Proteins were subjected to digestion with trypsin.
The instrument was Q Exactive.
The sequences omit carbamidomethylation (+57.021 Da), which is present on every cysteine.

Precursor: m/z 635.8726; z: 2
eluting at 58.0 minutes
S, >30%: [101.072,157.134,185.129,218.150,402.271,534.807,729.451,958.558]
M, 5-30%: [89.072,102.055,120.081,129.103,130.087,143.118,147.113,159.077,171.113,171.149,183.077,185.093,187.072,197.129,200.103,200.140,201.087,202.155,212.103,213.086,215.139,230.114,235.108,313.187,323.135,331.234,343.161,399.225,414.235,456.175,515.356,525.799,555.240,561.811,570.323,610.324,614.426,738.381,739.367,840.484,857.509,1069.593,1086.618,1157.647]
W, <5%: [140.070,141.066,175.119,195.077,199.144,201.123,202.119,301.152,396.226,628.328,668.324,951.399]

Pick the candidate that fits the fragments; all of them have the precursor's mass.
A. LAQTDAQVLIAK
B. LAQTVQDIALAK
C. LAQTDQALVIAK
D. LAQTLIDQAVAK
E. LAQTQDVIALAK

The peptide is LAQTQDVIALAK (E).

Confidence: confident
Assigned peaks:
mz,ion
147.113,y1 +K
218.150,y2 +A
331.234,y3 +L
402.271,y4 +A
515.356,y5 +I
614.426,y6 +V
729.451,y7 +D
857.509,y8 +Q
958.558,y9 +T
1086.618,y10 +Q
1157.647,y11 +A
185.129,b2 +LA
313.187,b3 +Q
414.235,b4 +T
129.103,y1-18
130.087,y1-17
200.140,y2-18
201.123,y2-17
840.484,y8-17
1069.593,y10-17
534.807,y10-18^2
570.323,y11-18^2
396.226,b4-18
738.381,b7-18
739.367,b7-17
157.134,a2
200.103,int(AQ)
202.119,int(QT-28)
212.103,int(QT-18)
230.114,int(QT)
301.152,int(AQT)
343.161,int(QDV)
399.225,int(DVIA)
101.072,imm. Q